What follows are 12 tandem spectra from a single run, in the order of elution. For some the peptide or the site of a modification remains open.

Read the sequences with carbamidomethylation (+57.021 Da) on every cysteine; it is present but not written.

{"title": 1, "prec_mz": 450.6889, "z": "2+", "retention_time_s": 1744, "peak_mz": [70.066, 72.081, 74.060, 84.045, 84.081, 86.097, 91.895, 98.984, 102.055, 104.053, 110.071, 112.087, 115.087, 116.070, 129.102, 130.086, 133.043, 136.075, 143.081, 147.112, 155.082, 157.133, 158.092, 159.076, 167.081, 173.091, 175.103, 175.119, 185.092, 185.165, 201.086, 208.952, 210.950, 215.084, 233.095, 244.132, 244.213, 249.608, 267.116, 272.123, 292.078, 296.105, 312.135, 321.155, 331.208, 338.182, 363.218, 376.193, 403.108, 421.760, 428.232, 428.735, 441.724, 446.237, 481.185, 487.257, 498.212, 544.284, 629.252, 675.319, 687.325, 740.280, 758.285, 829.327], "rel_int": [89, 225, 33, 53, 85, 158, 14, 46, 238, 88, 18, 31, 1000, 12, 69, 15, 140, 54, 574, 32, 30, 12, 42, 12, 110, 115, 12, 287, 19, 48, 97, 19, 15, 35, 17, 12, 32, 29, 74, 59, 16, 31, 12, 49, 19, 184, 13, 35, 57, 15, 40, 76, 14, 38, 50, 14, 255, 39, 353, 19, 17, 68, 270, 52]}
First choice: AAEMCYR (99%)
PTMs: only the fixed ones
Calculated mass: 899.3630 Da
Precursor error: +0.3 ppm
Peaks accounted for: Imm-E-H2O = 84.045 | Imm-E = 102.055 | Imm-M = 104.053 | Imm-R-NH3 = 112.087 | a2+ = 115.087 | Imm-C(cam) = 133.043 | Imm-Y = 136.075 | b2+ = 143.081 | y1-NH3+ = 158.092 | internal-AE-CO = 173.091 | y1+ = 175.119 | internal-AE = 201.086 | a3+ = 244.132 | b3+ = 272.123 | internal-MC = 292.078 | y2-NH3+ = 321.155 | y2+ = 338.182 | y3-NH3+ = 481.185 | y3+ = 498.212 | y4+ = 629.252 | y5-H2O+ = 740.280 | y6+ = 829.327

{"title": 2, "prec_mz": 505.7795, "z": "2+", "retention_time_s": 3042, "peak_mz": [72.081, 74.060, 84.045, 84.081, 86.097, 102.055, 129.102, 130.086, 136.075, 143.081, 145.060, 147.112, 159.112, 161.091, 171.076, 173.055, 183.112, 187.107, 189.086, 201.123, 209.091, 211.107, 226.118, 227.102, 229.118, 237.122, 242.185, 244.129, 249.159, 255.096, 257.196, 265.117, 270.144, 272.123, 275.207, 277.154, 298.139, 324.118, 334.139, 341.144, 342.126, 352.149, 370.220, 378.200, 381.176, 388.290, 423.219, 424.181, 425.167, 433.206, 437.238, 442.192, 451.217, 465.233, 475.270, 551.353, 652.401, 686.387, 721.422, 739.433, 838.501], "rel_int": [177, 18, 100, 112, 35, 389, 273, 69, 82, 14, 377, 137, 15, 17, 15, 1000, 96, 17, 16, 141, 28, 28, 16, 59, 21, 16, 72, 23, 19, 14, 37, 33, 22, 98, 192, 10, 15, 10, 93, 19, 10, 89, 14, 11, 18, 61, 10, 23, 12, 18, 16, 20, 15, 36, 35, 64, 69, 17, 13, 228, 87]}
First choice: [Carbamyl]-EVSTYIKK (99%)
PTMs: carbamylation on the N-terminus
Calculated mass: 1009.5444 Da
Precursor error: +0.0 ppm
Peaks accounted for: Imm-V = 72.081 | Imm-T = 74.060 | Imm-E-H2O = 84.045 | Imm-K-NH3 = 84.081 | Imm-L/I = 86.097 | Imm-E = 102.055 | y1-H2O+ = 129.102 | y1-NH3+ = 130.086 | Imm-Y = 136.075 | a1+ = 145.060 | y1+ = 147.112 | internal-VS-CO = 159.112 | internal-ST-CO = 161.091 | internal-ST-H2O = 171.076 | b1+ = 173.055 | internal-VS = 187.107 | internal-ST = 189.086 | internal-TY-CO = 237.122 | internal-IK = 242.185 | a2+ = 244.129 | internal-YI-CO = 249.159 | y2-H2O+ = 257.196 | internal-TY = 265.117 | b2+ = 272.123 | y2+ = 275.207 | internal-YI = 277.154 | internal-STY-H2O = 334.139 | b3-H2O+ = 341.144 | internal-STY = 352.149 | y6++ = 370.220 | internal-TYI = 378.200 | y3+ = 388.290 | b4-H2O+ = 442.192 | internal-VSTY = 451.217 | internal-STYI = 465.233 | y4+ = 551.353 | y5+ = 652.401 | y6-H2O+ = 721.422 | y6+ = 739.433 | y7+ = 838.501

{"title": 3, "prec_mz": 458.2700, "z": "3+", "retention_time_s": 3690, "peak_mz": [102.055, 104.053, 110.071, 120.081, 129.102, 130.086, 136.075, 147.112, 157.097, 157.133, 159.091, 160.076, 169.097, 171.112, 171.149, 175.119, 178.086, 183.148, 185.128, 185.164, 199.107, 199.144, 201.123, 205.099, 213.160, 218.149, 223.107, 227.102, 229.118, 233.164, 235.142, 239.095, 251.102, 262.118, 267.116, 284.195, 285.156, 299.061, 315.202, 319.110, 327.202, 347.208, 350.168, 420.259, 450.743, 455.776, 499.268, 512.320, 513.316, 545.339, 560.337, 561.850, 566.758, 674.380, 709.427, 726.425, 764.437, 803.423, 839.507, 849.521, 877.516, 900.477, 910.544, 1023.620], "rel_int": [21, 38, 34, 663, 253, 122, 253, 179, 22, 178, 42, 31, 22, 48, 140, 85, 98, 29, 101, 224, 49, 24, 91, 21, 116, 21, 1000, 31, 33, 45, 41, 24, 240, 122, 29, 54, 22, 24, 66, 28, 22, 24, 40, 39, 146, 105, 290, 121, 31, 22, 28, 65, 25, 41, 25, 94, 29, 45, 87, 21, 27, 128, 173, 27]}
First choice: SYVLALGRPTPAK (99%)
PTMs: none
Calculated mass: 1371.7874 Da
Precursor error: +0.5 ppm
Peaks accounted for: y1-H2O+ = 129.102 | y1-NH3+ = 130.086 | Imm-Y = 136.075 | y1+ = 147.112 | internal-LA-CO = 157.133 | internal-PA = 169.097 | internal-LG = 171.112 | internal-LA = 185.128 | internal-VL-CO = 185.164 | internal-PT = 199.107 | y2-NH3+ = 201.123 | internal-VL = 213.160 | y2+ = 218.149 | a2+ = 223.107 | b2+ = 251.102 | internal-VLA = 284.195 | y3+ = 315.202 | b3+ = 350.168 | y8++ = 420.259 | y9++ = 455.776 | y10++ = 512.320 | y11++ = 561.850 | y7+ = 726.425 | y8+ = 839.507 | y9+ = 910.544 | y10+ = 1023.620

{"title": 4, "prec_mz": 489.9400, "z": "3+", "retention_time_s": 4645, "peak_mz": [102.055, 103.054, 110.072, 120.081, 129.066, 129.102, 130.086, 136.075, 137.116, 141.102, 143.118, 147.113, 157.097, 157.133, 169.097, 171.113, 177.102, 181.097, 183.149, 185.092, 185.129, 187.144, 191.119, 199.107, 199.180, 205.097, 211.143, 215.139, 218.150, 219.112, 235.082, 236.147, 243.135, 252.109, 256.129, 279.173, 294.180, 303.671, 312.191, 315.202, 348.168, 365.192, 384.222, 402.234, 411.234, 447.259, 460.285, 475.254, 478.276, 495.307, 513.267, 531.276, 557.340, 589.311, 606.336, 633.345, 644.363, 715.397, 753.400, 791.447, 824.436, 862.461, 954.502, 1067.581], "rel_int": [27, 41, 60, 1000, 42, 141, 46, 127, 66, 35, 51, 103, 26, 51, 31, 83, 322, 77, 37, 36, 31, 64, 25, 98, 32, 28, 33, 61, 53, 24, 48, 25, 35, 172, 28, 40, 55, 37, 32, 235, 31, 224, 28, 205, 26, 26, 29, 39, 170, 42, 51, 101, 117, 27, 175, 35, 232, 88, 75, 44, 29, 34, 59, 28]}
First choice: NHLLQFALESPAK (90%)
PTMs: none
Calculated mass: 1466.7882 Da
Precursor error: +6.8 ppm
Peaks accounted for: Imm-E = 102.055 | Imm-H = 110.072 | Imm-F = 120.081 | y1-H2O+ = 129.102 | y1-NH3+ = 130.086 | internal-PA-CO = 141.102 | y1+ = 147.113 | internal-SP-CO = 157.097 | internal-AL-CO = 157.133 | internal-PA = 169.097 | internal-SP = 185.092 | internal-AL = 185.129 | internal-FA-CO = 191.119 | internal-LE-CO = 215.139 | y2+ = 218.150 | internal-FA = 219.112 | b2-NH3+ = 235.082 | internal-LE = 243.135 | b2+ = 252.109 | internal-SPA = 256.129 | b5++ = 303.671 | y3+ = 315.202 | b3-NH3+ = 348.168 | b3+ = 365.192 | y4-H2O+ = 384.222 | y4+ = 402.234 | b4+ = 478.276 | y5-H2O+ = 513.267 | y5+ = 531.276 | b5-NH3+ = 589.311 | b5+ = 606.336 | y6+ = 644.363 | y7+ = 715.397 | b6+ = 753.400 | b7+ = 824.436 | y8+ = 862.461

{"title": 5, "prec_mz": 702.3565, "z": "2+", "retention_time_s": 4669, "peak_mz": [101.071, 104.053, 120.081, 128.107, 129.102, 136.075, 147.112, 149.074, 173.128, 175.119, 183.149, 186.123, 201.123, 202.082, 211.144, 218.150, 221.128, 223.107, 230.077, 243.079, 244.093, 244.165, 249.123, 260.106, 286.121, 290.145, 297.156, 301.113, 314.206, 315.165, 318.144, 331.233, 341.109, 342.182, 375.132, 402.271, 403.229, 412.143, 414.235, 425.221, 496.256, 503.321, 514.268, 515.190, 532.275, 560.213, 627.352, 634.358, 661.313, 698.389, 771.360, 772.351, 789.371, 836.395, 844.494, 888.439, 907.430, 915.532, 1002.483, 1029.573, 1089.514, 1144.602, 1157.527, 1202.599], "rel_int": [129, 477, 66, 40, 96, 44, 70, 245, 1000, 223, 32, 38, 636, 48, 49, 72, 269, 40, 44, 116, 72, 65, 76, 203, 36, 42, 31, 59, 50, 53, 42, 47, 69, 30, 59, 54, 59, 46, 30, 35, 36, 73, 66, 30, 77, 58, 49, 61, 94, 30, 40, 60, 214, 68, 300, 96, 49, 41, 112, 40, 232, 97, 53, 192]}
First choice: TVLSNVQEELDR at M+1 (90%)
PTMs: none
Calculated mass: 1401.7100 Da
Peaks accounted for: Imm-Q = 101.071 | a2+ = 173.128 | y1+ = 175.119 | b2+ = 201.123 | internal-SN = 202.082 | y2+ = 290.145 | internal-LSN-H2O = 297.156 | b3+ = 314.206 | internal-LSN = 315.165 | y3+ = 403.229 | internal-VLSN = 414.235 | y4+ = 532.275 | y5+ = 661.313 | y6-H2O+ = 771.360 | y6-NH3+ = 772.351 | y6+ = 789.371 | y7+ = 888.439 | y8+ = 1002.483 | y9+ = 1089.514 | y10+ = 1202.599
Further peaks fit a co-eluting peptide: MQDNAPLMTALAK [z=2] - y1+ = 147.112 | y2+ = 218.150 | b2+ = 260.106 | y3+ = 331.233 | b3+ = 375.132 | y4+ = 402.271 | y5+ = 503.321 | b5+ = 560.213 | y6+ = 634.358 | y8+ = 844.494 | y9+ = 915.532 | y10+ = 1029.573 | y11+ = 1144.602

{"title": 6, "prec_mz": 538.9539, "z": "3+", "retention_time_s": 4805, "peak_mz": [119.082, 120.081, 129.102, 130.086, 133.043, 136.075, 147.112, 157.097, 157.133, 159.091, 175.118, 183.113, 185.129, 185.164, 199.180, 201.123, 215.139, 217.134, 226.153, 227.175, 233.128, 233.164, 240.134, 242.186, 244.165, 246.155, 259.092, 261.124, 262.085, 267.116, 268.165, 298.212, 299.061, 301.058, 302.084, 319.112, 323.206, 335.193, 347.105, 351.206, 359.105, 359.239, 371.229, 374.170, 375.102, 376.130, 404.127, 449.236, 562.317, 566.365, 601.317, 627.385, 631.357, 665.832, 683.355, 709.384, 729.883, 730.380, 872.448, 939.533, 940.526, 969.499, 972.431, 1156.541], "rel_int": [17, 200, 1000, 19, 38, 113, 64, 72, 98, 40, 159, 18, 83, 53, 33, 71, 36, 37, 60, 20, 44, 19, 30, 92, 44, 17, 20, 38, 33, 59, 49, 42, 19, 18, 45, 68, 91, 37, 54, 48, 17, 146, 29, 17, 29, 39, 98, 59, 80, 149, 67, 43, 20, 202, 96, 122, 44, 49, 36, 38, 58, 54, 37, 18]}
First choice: [Carbamyl]-LKEELEEARDIAR (99%)
PTMs: carbamylation on the N-terminus
Calculated mass: 1613.8373 Da
Precursor error: +1.6 ppm
Peaks accounted for: a1+ = 129.102 | b1+ = 157.097 | y1+ = 175.118 | y2+ = 246.155 | b2-NH3+ = 268.165 | y6++ = 351.206 | y3+ = 359.239 | y10++ = 601.317 | y11++ = 665.832 | y12++ = 729.883 | y12++ isotope = 730.380

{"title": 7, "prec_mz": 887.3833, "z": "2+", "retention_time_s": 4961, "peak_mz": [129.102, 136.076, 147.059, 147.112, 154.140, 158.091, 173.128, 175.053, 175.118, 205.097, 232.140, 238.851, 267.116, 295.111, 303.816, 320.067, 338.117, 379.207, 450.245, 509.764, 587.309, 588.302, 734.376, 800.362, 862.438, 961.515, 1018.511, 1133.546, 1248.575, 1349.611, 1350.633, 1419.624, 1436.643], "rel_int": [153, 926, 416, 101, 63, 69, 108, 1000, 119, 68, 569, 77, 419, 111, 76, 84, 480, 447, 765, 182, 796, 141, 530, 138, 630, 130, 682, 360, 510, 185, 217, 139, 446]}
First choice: [Carbamyl]-MYSTDDGVQFHAFGR (99%)
PTMs: carbamylation on the N-terminus
Calculated mass: 1772.7577 Da
Precursor error: -3.2 ppm
Peaks accounted for: Imm-Y = 136.076 | a1+ = 147.059 | y1-NH3+ = 158.091 | b1+ = 175.053 | y1+ = 175.118 | internal-FG = 205.097 | y2+ = 232.140 | b2+ = 338.117 | y3+ = 379.207 | y4+ = 450.245 | y9++ = 509.764 | y5+ = 587.309 | y6+ = 734.376 | y14++ = 800.362 | y7+ = 862.438 | y9+ = 1018.511 | y10+ = 1133.546 | y11+ = 1248.575 | y12+ = 1349.611 | y13-NH3+ = 1419.624 | y13+ = 1436.643

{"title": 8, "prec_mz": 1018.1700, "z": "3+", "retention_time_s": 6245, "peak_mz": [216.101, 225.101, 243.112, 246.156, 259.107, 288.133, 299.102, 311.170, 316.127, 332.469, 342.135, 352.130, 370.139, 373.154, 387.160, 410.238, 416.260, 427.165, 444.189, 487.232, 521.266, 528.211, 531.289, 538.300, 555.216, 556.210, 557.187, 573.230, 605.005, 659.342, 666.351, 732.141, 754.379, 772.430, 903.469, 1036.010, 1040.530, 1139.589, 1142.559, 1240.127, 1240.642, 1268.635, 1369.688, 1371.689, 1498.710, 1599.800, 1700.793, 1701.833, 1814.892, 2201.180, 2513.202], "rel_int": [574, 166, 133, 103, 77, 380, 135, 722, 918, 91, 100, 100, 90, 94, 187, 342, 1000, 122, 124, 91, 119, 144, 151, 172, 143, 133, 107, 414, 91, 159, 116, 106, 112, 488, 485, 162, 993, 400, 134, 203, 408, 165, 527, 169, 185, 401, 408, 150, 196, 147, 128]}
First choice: WEAGEPVNVGAQ[Deamidated]LTTETEVHMLQDGIAR (60%); alternatively WEAGEPVNVGAQLTTETEVHMLQDGIAR at M+1 (25%)
Peaks accounted for for the leading candidate: y2+ = 246.156 | a2+ = 288.133 | internal-PVN = 311.170 | b2+ = 316.127 | b3+ = 387.160 | internal-PVNV = 410.238 | y4+ = 416.260 | b4+ = 444.189 | y5+ = 531.289 | internal-PVNVGA = 538.300 | b5-H2O+ = 555.216 | b5+ = 573.230 | y6+ = 659.342 | y7+ = 772.430 | y8+ = 903.469 | y19++ = 1036.010 | y9+ = 1040.530 | y10+ = 1139.589 | y21++ = 1142.559 | y23++ = 1240.642 | y11+ = 1268.635 | y12+ = 1369.688 | y13+ = 1498.710 | y14+ = 1599.800

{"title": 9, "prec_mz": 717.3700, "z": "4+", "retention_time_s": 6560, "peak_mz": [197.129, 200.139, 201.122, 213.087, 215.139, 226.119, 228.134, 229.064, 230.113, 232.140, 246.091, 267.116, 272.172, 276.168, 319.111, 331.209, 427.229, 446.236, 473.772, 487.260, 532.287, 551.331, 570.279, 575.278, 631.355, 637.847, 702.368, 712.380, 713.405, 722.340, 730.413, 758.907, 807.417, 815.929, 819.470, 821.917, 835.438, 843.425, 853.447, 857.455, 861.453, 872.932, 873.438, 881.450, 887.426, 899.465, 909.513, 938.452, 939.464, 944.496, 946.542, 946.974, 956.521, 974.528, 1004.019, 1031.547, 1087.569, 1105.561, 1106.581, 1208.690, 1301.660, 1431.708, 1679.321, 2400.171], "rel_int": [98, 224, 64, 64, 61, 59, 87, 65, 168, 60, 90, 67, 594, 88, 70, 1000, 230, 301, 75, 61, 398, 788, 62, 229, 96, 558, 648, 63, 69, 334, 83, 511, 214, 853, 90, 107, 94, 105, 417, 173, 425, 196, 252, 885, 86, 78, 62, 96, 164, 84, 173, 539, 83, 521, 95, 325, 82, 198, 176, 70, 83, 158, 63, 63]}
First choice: AKTQLTSMLMMNLESRPVIFEDVGR (99%)
PTMs: none
Calculated mass: 2865.4551 Da
Precursor error: -1.5 ppm
Peaks accounted for: internal-PV = 197.129 | b2+ = 200.139 | internal-LT = 215.139 | internal-NL = 228.134 | internal-TQ = 230.113 | y2+ = 232.140 | internal-MN = 246.091 | y3+ = 331.209 | y4+ = 446.236 | y5+ = 575.278 | y11++ = 637.847 | y12++ = 702.368 | y6+ = 722.340 | b7+ = 730.413 | y13++ = 758.907 | y14-NH3++ = 807.417 | y14++ = 815.929 | y7+ = 835.438 | b8+ = 861.453 | y15-NH3++ = 872.932 | y15-NH3++ isotope = 873.438 | y15++ = 881.450 | y16-NH3++ = 938.452 | a9+ = 946.542 | y16++ = 946.974 | b9-H2O+ = 956.521 | b9+ = 974.528 | y9+ = 1031.547 | b10-H2O+ = 1087.569 | b10+ = 1105.561

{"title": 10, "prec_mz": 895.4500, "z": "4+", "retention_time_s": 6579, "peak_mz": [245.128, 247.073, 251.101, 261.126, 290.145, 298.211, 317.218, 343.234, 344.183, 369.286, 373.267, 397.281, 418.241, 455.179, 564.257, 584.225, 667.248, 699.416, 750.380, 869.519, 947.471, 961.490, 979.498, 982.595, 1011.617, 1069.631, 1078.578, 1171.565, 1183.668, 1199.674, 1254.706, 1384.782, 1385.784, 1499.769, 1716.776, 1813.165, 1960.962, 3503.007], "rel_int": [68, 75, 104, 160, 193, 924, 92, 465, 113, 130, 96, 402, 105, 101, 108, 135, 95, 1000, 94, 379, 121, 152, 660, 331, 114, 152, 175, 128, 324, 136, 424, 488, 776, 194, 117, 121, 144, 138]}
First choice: AILVVFANKQDMEQAMTSSEMANSLGLPALKDR (90%)
PTMs: none
Calculated mass: 3577.7943 Da
Precursor error: -6.5 ppm
Peaks accounted for: internal-DM = 247.073 | y2+ = 290.145 | b3+ = 298.211 | a4+ = 369.286 | b4+ = 397.281 | y3+ = 418.241 | y6+ = 699.416 | y21+++ = 750.380 | y8+ = 869.519 | y9+ = 982.595 | y10+ = 1069.631 | y11+ = 1183.668 | b11+ = 1199.674 | y12+ = 1254.706 | b18-NH3+ = 1960.962

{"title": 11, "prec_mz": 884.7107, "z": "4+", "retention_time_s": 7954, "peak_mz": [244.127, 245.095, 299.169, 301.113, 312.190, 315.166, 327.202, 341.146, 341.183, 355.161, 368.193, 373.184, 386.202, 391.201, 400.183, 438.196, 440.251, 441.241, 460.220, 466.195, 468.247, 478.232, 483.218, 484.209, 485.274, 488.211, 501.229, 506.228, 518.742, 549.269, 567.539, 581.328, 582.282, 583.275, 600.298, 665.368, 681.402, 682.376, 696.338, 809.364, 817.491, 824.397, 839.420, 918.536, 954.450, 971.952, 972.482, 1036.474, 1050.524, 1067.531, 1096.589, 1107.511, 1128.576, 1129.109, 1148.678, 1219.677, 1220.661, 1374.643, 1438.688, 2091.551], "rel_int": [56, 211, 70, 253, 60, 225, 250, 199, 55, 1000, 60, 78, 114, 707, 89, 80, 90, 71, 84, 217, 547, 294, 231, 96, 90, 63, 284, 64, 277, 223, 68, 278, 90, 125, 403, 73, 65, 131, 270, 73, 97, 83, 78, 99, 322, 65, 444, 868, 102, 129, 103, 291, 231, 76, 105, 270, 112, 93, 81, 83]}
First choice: SLNADVPEQLITPLVSLGHISMLAPDQFASPM[Oxidation]K (90%)
PTMs: oxidation on M32
Calculated mass: 3534.8102 Da
Precursor error: +1.0 ppm
Peaks accounted for: internal-PM[Oxidation] = 245.095 | internal-LNA = 299.169 | internal-NAD = 301.113 | internal-ITP = 312.190 | b3+ = 315.166 | y3-CH4SO+ = 327.202 | internal-PDQ = 341.146 | internal-PEQ = 355.161 | b4-H2O+ = 368.193 | b4+ = 386.202 | y3+ = 391.201 | internal-NADV = 400.183 | y4-H2O+ = 460.220 | internal-PEQL = 468.247 | y4+ = 478.232 | b5-H2O+ = 483.218 | y5-CH4SO+ = 485.274 | internal-PDQF = 488.211 | b5+ = 501.229 | y9++ = 518.742 | y5+ = 549.269 | internal-PEQLI = 581.328 | b6-H2O+ = 582.282 | b6-NH3+ = 583.275 | b6+ = 600.298 | internal-PEQLIT = 682.376 | y6+ = 696.338 | b8-NH3+ = 809.364 | y7+ = 824.397 | b9+ = 954.450 | y9-CH4SO+ = 972.482 | y9+ = 1036.474 | b10+ = 1067.531 | y10+ = 1107.511

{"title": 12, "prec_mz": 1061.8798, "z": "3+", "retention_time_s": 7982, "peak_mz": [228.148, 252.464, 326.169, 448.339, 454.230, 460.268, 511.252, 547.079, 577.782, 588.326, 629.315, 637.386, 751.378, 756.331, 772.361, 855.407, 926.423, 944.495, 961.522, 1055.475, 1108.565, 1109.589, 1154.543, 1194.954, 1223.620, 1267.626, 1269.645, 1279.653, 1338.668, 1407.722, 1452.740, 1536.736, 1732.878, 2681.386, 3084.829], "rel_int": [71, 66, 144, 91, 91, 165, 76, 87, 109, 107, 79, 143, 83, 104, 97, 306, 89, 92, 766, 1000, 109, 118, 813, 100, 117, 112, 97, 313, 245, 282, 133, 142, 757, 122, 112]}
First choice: [Carbamyl]-SVHPYEVAEVIALPVEQGNFPYLQWVR (99%)
PTMs: carbamylation on the N-terminus
Calculated mass: 3182.6189 Da
Precursor error: -0.4 ppm
Peaks accounted for: internal-PVE = 326.169 | internal-PVEQ = 454.230 | y3+ = 460.268 | internal-PVEQG = 511.252 | b10++ = 577.782 | y4+ = 588.326 | b6+ = 756.331 | b7+ = 855.407 | b8+ = 926.423 | y7-NH3+ = 944.495 | y7+ = 961.522 | b9+ = 1055.475 | b10+ = 1154.543 | b11+ = 1267.626 | y10+ = 1279.653 | b12+ = 1338.668 | y11+ = 1407.722 | y12+ = 1536.736 | y14+ = 1732.878

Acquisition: The material is from Homo sapiens. Sample details: material: cultured cells; fraction: HILIC fraction 10. Protein cleavage by trypsin. Fragmented by HCD.